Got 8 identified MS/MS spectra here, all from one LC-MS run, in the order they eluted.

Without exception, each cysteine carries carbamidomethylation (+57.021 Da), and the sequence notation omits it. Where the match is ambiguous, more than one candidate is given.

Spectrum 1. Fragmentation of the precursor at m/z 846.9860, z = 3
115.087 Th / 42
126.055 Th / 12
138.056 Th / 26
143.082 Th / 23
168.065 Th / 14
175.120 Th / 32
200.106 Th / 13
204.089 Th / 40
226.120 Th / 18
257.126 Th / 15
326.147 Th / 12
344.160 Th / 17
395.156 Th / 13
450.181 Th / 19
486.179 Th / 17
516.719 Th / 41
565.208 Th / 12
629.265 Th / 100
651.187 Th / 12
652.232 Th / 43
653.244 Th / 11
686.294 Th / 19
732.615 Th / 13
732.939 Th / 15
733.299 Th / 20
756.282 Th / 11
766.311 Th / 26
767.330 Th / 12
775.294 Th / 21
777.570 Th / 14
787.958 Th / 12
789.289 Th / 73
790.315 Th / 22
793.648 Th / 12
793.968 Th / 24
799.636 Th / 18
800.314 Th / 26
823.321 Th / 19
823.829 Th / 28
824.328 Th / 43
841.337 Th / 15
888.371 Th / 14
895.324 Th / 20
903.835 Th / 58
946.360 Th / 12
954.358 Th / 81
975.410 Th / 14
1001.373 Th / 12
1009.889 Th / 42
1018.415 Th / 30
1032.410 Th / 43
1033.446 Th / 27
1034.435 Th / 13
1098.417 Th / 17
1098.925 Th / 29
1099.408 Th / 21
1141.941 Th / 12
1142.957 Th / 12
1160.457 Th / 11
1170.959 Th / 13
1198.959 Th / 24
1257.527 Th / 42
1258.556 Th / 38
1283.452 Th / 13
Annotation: {"y1": 175.120, "y3": 450.181, "y4": 565.208, "y5": 652.232, "y6": 789.289, "y6++": 395.156, "y7": 888.371, "y8": 975.410, "y9": 1032.410, "y9++": 516.719, "y10": 1160.457, "y11": 1257.527, "y11++": 629.265, "y12++": 686.294, "y13++": 766.311, "y14++": 823.829, "y15++": 903.835, "y16++": 954.358, "y18++": 1098.417, "y19++": 1141.941, "y21++": 1198.959, "y21+++": 799.636, "b2": 143.082, "b3": 200.106, "b4": 257.126, "b5": 344.160, "b8": 733.299, "y15-NH3++": 895.324, "y17-NH3++": 1009.889, "b5-H2O": 326.147, "b6-H2O": 486.179, "a2": 115.087, "int(PQ)": 226.120, "y14++ M+1": 824.328, "y18++ M+1": 1098.925}
First choice: AAGGSCQTCDCNPQGSVHSDCDR
Confidence: firm, 99%
Formula: C93H147N35O41S4; Monoisotopic mass: 2537.9377 Da; Precursor mass error: -0.6 ppm; Intensity explained: 67%; Source protein: Laminin subunit alpha-1 (Lama1, P19137); Location: 1508-1530; Protein's organism: Mus musculus; Order not shown by the fragments: C6-Q7, C21-D22

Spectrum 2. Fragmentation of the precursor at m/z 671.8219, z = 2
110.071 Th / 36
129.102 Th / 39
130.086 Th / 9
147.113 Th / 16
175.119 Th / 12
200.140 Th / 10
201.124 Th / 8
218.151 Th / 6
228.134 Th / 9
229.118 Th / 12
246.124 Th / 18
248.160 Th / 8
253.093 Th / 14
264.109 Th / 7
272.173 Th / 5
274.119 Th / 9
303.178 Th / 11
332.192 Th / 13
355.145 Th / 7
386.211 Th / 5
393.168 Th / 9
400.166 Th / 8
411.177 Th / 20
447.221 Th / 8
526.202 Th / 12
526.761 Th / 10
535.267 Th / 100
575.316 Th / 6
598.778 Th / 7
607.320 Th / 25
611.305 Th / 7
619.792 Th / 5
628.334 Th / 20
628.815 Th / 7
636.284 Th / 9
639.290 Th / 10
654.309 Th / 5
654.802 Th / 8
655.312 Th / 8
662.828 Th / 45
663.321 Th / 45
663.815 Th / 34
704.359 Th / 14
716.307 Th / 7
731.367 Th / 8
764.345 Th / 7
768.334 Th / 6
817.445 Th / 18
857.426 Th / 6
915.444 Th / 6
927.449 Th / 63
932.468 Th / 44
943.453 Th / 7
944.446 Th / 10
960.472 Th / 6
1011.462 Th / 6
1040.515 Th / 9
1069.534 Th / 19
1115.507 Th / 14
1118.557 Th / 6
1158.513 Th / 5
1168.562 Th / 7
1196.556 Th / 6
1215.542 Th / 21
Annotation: {"y1": 147.113, "y2": 218.151, "y3": 332.192, "y4": 447.221, "y5": 575.316, "y6": 704.359, "y7": 817.445, "y8": 932.468, "y9": 1069.534, "y9++": 535.267, "b2": 274.119, "b3": 411.177, "b4": 526.202, "b5": 639.290, "b6": 768.334, "b8": 1011.462, "b10++": 598.778, "y1-H2O": 129.102, "y1-NH3": 130.086, "y2-H2O": 200.140, "y2-NH3": 201.124, "y8-NH3": 915.444, "y9-NH3++": 526.761, "y10-NH3++": 619.792, "b3-H2O": 393.168, "a2": 246.124, "parent-H2O++": 662.828, "int(DI)": 229.118, "int(HD)": 253.093, "immonium H": 110.071}
First choice: SWHDIEKDNAK
Confidence: firm, 99%
Formula: C58H87N17O20; Monoisotopic mass: 1341.6313 Da; Precursor mass error: -1.5 ppm; Intensity explained: 56%; Source protein: Protein transport protein Sec23A (Sec23a, Q01405); Location: 312-322; Protein's organism: Mus musculus; Order not shown by the fragments: S1-W2

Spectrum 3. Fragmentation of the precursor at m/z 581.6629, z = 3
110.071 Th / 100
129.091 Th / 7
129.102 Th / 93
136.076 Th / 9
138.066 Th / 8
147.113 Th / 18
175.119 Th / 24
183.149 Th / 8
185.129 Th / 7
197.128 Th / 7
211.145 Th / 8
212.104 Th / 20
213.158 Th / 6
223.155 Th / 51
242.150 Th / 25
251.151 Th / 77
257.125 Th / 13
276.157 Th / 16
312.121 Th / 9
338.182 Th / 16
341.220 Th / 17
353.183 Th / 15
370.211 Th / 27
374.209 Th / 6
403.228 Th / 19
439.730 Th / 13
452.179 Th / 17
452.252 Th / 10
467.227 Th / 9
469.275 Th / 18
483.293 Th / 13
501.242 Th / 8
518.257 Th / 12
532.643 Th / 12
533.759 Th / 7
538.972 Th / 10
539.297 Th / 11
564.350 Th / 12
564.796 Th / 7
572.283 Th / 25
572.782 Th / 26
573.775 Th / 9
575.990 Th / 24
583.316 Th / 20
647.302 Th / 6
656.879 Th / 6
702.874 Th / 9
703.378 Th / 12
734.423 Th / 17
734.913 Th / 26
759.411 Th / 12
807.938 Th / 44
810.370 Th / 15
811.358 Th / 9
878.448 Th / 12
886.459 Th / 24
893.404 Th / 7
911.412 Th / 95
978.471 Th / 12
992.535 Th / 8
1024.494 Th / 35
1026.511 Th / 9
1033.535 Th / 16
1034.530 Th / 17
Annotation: {"y2": 276.157, "y7": 878.448, "y7++": 439.730, "y9++": 564.796, "y11++": 702.874, "y12++": 759.411, "y13++": 807.938, "b12++": 734.423, "b11-H2O++": 656.879, "parent-NH3+++": 575.990, "int(SLH)": 338.182, "int(PLY)": 374.209, "immonium H": 110.071, "immonium Y": 136.076, "y11++ M+1": 703.378}
First choice: KPLYLHLHQSLHKE
Confidence: good, 90%
Formula: C81H127N23O20; Monoisotopic mass: 1741.9628 Da; Precursor mass error: +2.3 ppm; Intensity explained: 24%; Source protein: Axin interactor, dorsalization-associated protein (Aida, Q8C4Q6); Location: 292-305; Protein's organism: Mus musculus; Order not shown by the fragments: Y4-L5, H6-L7, H8-H12, K13-E14

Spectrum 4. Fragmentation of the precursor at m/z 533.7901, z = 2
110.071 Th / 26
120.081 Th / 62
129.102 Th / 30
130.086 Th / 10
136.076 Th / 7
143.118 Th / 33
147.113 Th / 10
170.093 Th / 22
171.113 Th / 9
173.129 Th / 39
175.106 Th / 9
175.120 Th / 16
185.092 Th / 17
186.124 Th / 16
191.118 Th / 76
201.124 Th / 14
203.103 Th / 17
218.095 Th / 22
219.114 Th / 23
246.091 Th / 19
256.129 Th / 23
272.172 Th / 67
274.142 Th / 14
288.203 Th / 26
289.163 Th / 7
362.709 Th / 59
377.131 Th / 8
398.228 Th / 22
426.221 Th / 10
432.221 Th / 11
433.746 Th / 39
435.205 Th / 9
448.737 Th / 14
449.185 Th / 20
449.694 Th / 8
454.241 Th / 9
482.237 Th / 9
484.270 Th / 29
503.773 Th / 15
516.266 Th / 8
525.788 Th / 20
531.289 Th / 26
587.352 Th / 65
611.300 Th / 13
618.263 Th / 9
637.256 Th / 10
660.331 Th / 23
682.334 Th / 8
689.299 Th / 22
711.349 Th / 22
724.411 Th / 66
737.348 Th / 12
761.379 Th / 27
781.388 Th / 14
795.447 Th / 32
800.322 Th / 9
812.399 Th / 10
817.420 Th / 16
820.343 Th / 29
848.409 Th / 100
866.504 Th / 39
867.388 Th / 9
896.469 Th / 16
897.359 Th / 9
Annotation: {"y1": 147.113, "y3": 435.205, "y5": 711.349, "y7": 896.469, "y7++": 448.737, "b2": 171.113, "y1-H2O": 129.102, "y1-NH3": 130.086, "a2": 143.118, "immonium Y": 136.076}
First choice: GLGKYICQK
Confidence: good, 90%
Formula: C47H79N13O13S; Monoisotopic mass: 1065.5641 Da; Precursor mass error: +1.4 ppm; Intensity explained: 11%; Source protein: LIM and senescent cell antigen-like-containing domain protein 1 (Lims1, Q99JW4); Location: 129-137; Protein's organism: Mus musculus; Order not shown by the fragments: G1-L2, G3-K4, Y5-I6, C7-Q8
Likely also present: NMMAACDPR/2 at m/z 533.22, with y1 175.120, b2 246.091, y2 272.172, b3 377.131, y5 618.263, y6 689.299, y7 820.343

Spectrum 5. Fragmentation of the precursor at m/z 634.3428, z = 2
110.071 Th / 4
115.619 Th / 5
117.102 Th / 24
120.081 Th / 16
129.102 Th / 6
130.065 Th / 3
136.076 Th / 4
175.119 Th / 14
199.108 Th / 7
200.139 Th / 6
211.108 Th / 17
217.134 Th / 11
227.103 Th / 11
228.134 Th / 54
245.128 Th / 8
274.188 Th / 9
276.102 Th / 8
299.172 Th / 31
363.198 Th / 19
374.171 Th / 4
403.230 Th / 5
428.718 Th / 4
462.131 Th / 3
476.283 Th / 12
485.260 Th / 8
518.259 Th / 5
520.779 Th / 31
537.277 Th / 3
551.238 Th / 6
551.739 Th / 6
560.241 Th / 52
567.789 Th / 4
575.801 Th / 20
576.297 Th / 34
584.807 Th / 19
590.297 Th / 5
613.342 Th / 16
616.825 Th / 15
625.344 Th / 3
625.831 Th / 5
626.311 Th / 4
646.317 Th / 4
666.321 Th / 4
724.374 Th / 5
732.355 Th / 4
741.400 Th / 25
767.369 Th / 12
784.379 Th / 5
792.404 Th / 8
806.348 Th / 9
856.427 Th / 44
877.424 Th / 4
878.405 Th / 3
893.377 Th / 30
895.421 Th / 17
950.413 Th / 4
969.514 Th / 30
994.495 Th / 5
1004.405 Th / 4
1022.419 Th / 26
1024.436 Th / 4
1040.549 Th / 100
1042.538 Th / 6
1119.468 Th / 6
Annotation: {"y1": 175.119, "y3": 363.198, "y4": 476.283, "y5": 613.342, "y6": 741.400, "y7": 856.427, "y7++": 428.718, "y8": 969.514, "y8++": 485.260, "y9": 1040.549, "y9++": 520.779, "y10++": 584.807, "b2": 228.134, "b3": 299.172, "b7": 792.404, "y6-NH3": 724.374, "y10-H2O++": 575.801, "y10-NH3++": 576.297, "b2-NH3": 211.108, "a2": 200.139, "parent-NH3++": 625.831, "immonium H": 110.071}
First choice: VQALDQHLSTR
Confidence: firm, 99%
Formula: C53H90N18O18; Monoisotopic mass: 1266.6680 Da; Precursor mass error: +2.4 ppm; Intensity explained: 58%; Source protein: Cysteine--tRNA ligase, cytoplasmic (Cars1, Q9ER72); Location: 25-35; Protein's organism: Mus musculus; Order not shown by the fragments: S9-T10
Likely also present: FPESCQDEVR/2 at m/z 633.78, with b2 245.128, y2 274.188, b3 374.171, y3 403.230, y4 518.259, y5 646.317, y6 806.348, y7 893.377, y8 1022.419, y9 1119.468

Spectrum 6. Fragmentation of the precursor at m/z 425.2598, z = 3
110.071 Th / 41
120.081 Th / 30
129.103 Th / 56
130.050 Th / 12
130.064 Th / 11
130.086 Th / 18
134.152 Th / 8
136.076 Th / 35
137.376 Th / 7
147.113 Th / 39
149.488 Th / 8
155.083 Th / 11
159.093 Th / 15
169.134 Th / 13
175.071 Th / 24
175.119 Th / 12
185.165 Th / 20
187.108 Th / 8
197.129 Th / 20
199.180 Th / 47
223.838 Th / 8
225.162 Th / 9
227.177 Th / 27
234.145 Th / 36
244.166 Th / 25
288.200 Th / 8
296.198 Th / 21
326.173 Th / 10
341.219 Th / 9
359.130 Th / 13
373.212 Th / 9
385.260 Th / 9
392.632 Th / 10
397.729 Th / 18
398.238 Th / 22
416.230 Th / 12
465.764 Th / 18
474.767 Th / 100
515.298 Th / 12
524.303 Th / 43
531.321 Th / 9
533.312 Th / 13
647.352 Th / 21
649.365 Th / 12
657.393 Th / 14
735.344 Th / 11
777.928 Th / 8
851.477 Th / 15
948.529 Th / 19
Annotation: {"y1": 147.113, "y2": 244.166, "y6": 657.393, "y7++": 397.729, "y8": 851.477, "y9": 948.529, "y9++": 474.767, "y10++": 524.303, "b2": 227.177, "y1-H2O": 129.103, "y1-NH3": 130.086, "y9-H2O++": 465.764, "y10-H2O++": 515.298, "a2": 199.180, "int(PG)": 155.083, "int(VP-CO)": 169.134, "int(VP)": 197.129, "immonium H": 110.071}
First choice: IIVPGHGLDKPK
Confidence: firm, 99%
Formula: C59H100N16O15; Monoisotopic mass: 1272.7554 Da; Precursor mass error: +1.7 ppm; Intensity explained: 55%; Source protein: FK506-binding protein-like (Fkbpl, O35450); Location: 106-117; Protein's organism: Mus musculus; Order not shown by the fragments: G7-K10

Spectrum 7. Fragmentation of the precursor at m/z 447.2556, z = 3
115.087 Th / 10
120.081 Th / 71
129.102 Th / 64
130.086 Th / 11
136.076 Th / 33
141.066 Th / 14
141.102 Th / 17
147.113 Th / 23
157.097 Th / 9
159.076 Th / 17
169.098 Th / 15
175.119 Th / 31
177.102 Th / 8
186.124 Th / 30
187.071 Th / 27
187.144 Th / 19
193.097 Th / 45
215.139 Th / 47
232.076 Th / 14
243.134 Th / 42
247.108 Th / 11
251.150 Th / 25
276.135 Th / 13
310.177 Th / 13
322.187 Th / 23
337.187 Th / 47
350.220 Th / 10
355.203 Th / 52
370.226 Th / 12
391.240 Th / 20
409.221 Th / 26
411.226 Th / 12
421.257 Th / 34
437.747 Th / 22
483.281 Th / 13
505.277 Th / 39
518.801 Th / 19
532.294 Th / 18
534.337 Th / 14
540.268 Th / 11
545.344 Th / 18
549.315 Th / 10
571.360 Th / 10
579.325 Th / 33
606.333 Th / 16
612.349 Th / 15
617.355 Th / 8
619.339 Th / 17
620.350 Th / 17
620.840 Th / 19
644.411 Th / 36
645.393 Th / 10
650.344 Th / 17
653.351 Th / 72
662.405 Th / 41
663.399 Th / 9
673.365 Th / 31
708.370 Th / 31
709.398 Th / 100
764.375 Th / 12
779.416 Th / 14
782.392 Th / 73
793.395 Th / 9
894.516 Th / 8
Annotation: {"y1": 175.119, "y6": 612.349, "y7": 709.398, "y7++": 355.203, "y9": 894.516, "y10++": 483.281, "y11++": 518.801, "y13++": 620.840, "b2": 157.097, "a2": 129.102, "int(GFA)": 276.135, "immonium F": 120.081}
First choice: VGFAAGKPPVSGPR
Confidence: firm, 99%
Formula: C61H98N18O16; Monoisotopic mass: 1338.7408 Da; Precursor mass error: +3.1 ppm; Intensity explained: 26%; Source protein: Microtubule-actin cross-linking factor 1, isoforms 1/2/3/4 (Macf1, Q9QXZ0); Location: 1945-1958; Protein's organism: Mus musculus; Order not shown by the fragments: G6-K7, P9-P13

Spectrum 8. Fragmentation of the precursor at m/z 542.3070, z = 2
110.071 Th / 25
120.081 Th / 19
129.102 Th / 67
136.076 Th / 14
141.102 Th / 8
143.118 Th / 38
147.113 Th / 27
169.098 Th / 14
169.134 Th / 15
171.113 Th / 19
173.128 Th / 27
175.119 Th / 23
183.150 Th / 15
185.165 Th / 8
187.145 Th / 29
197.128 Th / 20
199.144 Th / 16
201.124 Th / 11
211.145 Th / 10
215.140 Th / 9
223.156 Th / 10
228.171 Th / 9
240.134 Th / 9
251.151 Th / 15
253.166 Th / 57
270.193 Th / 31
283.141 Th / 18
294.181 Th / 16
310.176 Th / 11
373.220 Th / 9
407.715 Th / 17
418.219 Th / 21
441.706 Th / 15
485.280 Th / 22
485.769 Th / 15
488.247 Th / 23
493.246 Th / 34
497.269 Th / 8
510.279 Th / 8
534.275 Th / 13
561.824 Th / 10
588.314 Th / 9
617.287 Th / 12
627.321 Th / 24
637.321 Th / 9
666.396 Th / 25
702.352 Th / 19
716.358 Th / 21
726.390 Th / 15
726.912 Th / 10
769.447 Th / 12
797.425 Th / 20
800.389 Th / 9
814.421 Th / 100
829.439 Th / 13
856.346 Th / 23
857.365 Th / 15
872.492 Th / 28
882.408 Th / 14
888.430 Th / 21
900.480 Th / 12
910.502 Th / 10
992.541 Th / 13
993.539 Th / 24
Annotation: {"y1": 175.119, "y3": 418.219, "y7": 814.421, "y7++": 407.715, "y8++": 485.769, "b2": 270.193, "b6": 666.396, "b2-NH3": 253.166}
First choice: LRPAVEWGR
Confidence: firm, 99%
Formula: C49H78N16O12; Monoisotopic mass: 1082.5985 Da; Precursor mass error: +0.9 ppm; Intensity explained: 23%; Source protein: Lysyl oxidase homolog 3 (Loxl3, Q9Z175); Location: 172-180; Protein's organism: Mus musculus; Order not shown by the fragments: P3-E6, W7-G8

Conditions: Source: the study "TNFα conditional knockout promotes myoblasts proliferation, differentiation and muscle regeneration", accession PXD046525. The specimen is from Mus musculus. Experimental condition: material: primary myoblasts; genotype: floxed control (Tnf flox); time: 2 days differentiation; extract: cytoplasmic protein fraction. The protein sample was treated with trypsin for digestion. Mass spectrometer Orbitrap Exploris 480, fragmentation HCD.